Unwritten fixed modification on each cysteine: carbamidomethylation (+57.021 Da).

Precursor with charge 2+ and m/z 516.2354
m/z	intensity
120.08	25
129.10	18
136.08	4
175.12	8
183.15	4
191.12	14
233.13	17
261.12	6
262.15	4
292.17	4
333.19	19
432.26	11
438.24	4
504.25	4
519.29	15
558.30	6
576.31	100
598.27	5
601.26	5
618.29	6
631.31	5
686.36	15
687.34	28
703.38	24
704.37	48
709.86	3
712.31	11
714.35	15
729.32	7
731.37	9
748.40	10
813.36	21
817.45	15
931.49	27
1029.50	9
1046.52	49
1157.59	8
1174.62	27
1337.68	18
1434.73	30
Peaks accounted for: 120.08: imm. F; 129.10: y1-18; 191.12: a2; 292.17: a3; 438.24: y4; 598.27: y5; 712.31: y6; 813.36: y7
Sequence: AFTNCGFSK (confidence 0.90)
Calculated mass: 1030.4542 Da
Mass error: +2.0 ppm
Backbone bonds with an ion: 4 of 8
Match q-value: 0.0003
Observed mass: 1030.456 Da
Order not fixed by the main ion series: A1-F2, G6-K9

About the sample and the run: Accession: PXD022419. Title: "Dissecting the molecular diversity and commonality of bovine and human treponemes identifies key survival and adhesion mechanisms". Sample conditions: organism: Treponema phagedenis; material: cell pellet. The peptides result from digestion with trypsin. Measurements were performed with Q Exactive as the instrument.